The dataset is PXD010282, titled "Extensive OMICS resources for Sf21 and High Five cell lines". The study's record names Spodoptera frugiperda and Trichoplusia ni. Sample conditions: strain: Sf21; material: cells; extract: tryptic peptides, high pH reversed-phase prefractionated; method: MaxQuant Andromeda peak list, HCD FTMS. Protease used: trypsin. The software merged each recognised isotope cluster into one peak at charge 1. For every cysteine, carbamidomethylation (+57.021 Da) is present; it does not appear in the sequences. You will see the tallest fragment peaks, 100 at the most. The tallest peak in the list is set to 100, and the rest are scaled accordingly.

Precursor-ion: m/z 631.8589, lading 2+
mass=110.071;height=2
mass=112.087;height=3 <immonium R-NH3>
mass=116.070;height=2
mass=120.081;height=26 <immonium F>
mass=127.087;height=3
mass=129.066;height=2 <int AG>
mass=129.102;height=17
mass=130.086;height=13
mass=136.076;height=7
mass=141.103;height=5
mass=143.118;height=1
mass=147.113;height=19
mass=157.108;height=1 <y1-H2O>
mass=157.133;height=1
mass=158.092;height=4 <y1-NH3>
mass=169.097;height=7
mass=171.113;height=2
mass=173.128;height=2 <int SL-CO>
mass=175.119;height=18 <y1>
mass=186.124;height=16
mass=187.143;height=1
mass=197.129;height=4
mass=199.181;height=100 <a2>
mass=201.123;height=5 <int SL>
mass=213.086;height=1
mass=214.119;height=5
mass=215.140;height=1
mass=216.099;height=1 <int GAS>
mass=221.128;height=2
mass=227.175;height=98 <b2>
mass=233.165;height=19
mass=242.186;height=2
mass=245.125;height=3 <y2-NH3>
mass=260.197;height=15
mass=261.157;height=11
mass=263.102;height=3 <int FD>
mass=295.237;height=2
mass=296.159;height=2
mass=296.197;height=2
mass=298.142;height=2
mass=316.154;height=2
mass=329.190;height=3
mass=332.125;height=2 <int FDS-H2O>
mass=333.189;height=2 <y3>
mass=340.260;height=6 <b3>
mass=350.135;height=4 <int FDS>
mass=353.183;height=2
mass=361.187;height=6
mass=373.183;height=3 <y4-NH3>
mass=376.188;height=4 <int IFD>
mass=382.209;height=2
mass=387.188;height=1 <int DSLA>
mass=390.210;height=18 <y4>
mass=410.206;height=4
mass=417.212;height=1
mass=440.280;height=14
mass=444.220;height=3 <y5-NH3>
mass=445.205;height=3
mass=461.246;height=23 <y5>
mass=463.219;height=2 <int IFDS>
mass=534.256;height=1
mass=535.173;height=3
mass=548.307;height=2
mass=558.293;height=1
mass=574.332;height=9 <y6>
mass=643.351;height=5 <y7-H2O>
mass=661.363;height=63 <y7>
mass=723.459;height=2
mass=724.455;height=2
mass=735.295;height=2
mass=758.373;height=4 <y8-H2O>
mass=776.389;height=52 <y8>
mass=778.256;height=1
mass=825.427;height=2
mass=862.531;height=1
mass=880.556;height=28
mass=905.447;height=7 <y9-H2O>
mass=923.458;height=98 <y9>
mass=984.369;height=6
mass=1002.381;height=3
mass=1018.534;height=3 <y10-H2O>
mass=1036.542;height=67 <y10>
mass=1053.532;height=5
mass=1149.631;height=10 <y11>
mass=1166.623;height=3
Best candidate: ILIFDSLAGASR 99%
Modified residues: none; Chemical formula: C57H95N15O17; Precursor mass error: +0.2 ppm; Intensity explained: 71%; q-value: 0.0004; Order taken from the database: A10-S11